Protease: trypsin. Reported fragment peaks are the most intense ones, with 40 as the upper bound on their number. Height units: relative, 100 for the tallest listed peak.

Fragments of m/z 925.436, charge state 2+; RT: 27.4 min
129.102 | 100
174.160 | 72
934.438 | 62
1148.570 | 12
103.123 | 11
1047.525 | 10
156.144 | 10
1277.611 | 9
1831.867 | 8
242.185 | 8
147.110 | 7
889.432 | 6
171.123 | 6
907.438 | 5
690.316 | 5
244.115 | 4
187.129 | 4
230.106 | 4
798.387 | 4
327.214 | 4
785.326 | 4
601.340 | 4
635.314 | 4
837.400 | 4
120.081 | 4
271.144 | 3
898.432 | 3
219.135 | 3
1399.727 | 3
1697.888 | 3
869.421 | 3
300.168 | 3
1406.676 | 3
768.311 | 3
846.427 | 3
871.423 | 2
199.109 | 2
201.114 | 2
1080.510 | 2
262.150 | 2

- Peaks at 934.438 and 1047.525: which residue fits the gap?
  With a residue mass of 113.084, leucine or isoleucine (L/I) matches the gap of 113.087.

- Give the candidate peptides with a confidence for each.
  ITDNEETLPFGQNESR (almost certain)

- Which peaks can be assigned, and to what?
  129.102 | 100 unknown
174.160 | 72 unknown
934.438 | 62 y8
1148.570 | 12 y10
103.123 | 11 unknown
1047.525 | 10 y9
156.144 | 10 unknown
1277.611 | 9 y11
1831.867 | 8 unknown
242.185 | 8 unknown
147.110 | 7 unknown
889.432 | 6 unknown
171.123 | 6 unknown
907.438 | 5 unknown
690.316 | 5 y6
244.115 | 4 unknown
187.129 | 4 unknown
230.106 | 4 unknown
798.387 | 4 unknown
327.214 | 4 unknown
785.326 | 4 b7-H2O
601.340 | 4 unknown
635.314 | 4 unknown
837.400 | 4 unknown
120.081 | 4 immonium F
271.144 | 3 unknown
898.432 | 3 unknown
219.135 | 3 unknown
1399.727 | 3 unknown
1697.888 | 3 unknown
869.421 | 3 unknown
300.168 | 3 unknown
1406.676 | 3 unknown
768.311 | 3 unknown
846.427 | 3 unknown
871.423 | 2 unknown
199.109 | 2 unknown
201.114 | 2 unknown
1080.510 | 2 unknown
262.150 | 2 y2